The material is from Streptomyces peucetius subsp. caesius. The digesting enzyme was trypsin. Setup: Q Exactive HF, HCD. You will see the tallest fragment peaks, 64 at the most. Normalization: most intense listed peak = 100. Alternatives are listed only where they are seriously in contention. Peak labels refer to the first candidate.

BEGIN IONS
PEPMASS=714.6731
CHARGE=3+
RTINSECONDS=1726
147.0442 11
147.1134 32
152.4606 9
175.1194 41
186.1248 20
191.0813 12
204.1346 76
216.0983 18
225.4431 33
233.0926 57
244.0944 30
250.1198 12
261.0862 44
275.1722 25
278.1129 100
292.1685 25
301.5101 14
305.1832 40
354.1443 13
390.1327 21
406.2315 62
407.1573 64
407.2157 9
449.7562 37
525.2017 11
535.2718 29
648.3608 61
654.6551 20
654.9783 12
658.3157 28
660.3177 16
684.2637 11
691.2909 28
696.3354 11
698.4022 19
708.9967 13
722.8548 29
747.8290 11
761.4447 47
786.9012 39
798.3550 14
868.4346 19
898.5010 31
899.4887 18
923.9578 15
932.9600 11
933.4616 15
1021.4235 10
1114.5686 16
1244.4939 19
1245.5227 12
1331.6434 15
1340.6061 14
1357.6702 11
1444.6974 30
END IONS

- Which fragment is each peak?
  147.1134 (y1); 186.1248 (y2-H2O); 204.1346 (y2); 216.0983 (int SQ); 244.0944 (int NE); 250.1198 (a2); 261.0862 (b2-NH3); 278.1129 (b2); 292.1685 (int YK); 305.1832 (y3); 354.1443 (int SEH); 390.1327 (b3-NH3); 406.2315 (y4); 407.1573 (b3); 449.7562 (y8²⁺); 535.2718 (y5); 648.3608 (y6); 660.3177 (y17³⁺); 691.2909 (b11²⁺); 708.9967 (precursor-NH3³⁺); 722.8548 (y13²⁺); 747.8290 (b12²⁺); 761.4447 (y7); 786.9012 (y14²⁺); 868.4346 (y15²⁺); 898.5010 (y8); 923.9578 (y16-H2O²⁺); 932.9600 (y16²⁺); 933.4616 (y16²⁺+i); 1114.5686 (y10); 1244.4939 (b10); 1357.6702 (y12); 1444.6974 (y13)

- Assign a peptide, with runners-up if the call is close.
  YNEYKSQDSEHLLETTGK
Certainty: 0.99
Alternatives: none